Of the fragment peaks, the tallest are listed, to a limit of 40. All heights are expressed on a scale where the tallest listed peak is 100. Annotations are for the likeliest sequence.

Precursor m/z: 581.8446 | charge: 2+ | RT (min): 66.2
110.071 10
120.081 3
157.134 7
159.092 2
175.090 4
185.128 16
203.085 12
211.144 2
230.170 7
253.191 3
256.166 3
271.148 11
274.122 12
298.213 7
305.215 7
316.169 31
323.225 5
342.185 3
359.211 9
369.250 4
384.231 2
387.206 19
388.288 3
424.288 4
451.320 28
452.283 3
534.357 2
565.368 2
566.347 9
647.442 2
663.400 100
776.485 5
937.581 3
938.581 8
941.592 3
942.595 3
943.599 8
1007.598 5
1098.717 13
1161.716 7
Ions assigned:
  451.320 y1
  566.347 y2
  663.400 y3
  776.485 y4
  185.128 b2
  316.169 b3
  387.206 b4
  157.134 a2
  359.211 a4
  175.090 int(AM-CO)
  203.085 int(AM)
  211.144 int(IP)
  274.122 int(AMA)
  305.215 intact tag
Call: LAMAIPDK(+304.21)
Conf.: confident
Modified residues: a TMTpro tag on K8
Formula: C46[13C]7H92N10[15N]2O14S
Calculated mass: 1161.6752 Da
Error: -0.5 ppm
Matched intensity: 67%
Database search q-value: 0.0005
Protein match: 1,4-alpha-glucan branching enzyme (Gbe1, A0A0G2JTB2)
Location: 435-442
Precursor neutral mass: 1161.675 Da
Order not fixed by the main ion series: L1-A2

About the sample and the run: Material from Rattus norvegicus was analysed. Experimental condition: material: hippocampus; time: young adult (8 weeks old at start); tmt mix: ethanol gavage and water gavage rats; fraction: 1. Digested with trypsin. The spectra were recorded on Q Exactive HF.